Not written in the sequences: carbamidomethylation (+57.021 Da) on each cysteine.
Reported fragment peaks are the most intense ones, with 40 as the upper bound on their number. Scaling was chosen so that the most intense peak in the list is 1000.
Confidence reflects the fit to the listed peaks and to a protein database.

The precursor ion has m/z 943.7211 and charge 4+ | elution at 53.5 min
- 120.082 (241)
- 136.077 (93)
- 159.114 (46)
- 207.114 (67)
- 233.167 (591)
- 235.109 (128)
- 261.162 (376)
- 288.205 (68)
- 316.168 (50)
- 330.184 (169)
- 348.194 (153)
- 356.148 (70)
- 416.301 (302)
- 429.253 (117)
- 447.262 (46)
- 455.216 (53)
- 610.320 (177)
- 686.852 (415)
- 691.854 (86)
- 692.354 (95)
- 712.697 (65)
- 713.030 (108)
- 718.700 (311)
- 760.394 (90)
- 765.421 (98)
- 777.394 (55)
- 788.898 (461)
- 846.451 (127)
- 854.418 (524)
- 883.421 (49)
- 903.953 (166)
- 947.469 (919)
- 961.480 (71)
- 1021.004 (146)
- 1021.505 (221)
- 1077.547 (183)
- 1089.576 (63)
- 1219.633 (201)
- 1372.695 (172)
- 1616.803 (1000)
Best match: (+42.01)-KTSNPFHHDQLDRIFSVMGFPADKDWEDIRK
Conf.: high, 90%
Lower-ranked matches: n/a
Calculated mass: 3770.8264 Da | Share of listed intensity explained: 72% | Precursor neutral mass: 3770.855 Da
Peak identities:
mz,ion
120.082,F immonium
207.114,FS-CO internal
233.167,IF-CO internal
235.109,FS internal
261.162,IF internal
316.168,FPA internal
330.184,IFS-H2O internal
348.194,IFS internal
416.301,y3
447.262,IFSV internal
686.852,y11^2
718.700,y18^3
760.394,y12^2
788.898,y13^2
846.451,y6
854.418,b7
903.953,y15^2
947.469,y16^2
961.480,y7
1021.004,y17^2
1021.505,y17^2 iso1
1077.547,y18^2
1089.576,y8
1372.695,y11

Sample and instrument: In terms of species, the sample is from Homo sapiens. MS2 fragmentation method: HCD.